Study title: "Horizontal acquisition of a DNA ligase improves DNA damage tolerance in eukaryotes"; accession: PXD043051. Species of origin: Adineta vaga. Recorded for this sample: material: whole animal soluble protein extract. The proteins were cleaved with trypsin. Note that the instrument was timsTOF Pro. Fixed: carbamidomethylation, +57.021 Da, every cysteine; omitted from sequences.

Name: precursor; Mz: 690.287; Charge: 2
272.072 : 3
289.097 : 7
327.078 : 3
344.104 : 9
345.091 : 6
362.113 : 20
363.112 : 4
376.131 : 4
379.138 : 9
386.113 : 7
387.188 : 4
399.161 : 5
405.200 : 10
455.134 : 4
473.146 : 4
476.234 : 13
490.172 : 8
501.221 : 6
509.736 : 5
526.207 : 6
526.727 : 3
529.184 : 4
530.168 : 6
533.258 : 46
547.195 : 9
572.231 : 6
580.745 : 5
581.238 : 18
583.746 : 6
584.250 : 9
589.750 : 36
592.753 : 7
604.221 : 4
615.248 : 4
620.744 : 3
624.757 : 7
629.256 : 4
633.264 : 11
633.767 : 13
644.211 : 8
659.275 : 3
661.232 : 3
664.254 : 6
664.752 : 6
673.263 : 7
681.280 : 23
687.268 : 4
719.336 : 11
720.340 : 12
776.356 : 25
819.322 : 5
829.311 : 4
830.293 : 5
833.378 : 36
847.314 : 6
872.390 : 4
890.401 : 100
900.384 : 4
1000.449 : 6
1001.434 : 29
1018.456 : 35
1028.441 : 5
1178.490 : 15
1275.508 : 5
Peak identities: internal-CQ = 289.097 | b3-H2O = 344.104 | b3-NH3 = 345.091 | b3 = 362.113 | internal-SCQ = 376.131 | y3-H2O = 387.188 | y3 = 405.200 | b4-NH3 = 473.146 | y4 = 476.234 | b4 = 490.172 | y10-NH3++ = 501.221 | y10++ = 509.736 | b5-H2O = 529.184 | b5-NH3 = 530.168 | y5 = 533.258 | b5 = 547.195 | y11-H2O++ = 580.745 | y11-NH3++ = 581.238 | y11++ = 589.750 | b6 = 604.221 | y12-NH3++ = 624.757 | y12++ = 633.264 | y12++ 13C = 633.767 | b7-NH3 = 644.211 | b7 = 661.232 | parent-H2O++ = 681.280 | y6 = 719.336 | y7 = 776.356 | a8 = 819.322 | b8-H2O = 829.311 | b8-NH3 = 830.293 | y8 = 833.378 | b8 = 847.314 | y9-H2O = 872.390 | y9 = 890.401 | y10-H2O = 1000.449 | y10-NH3 = 1001.434 | y10 = 1018.456 | y11 = 1178.490
Best match: NSCQGGGWGAEEK
Certainty: near certain
PTMs: only the fixed ones | Chemical formula: C55H82N18O22S | Precursor neutral mass: 1378.559 Da | Order taken from the database: E11-K13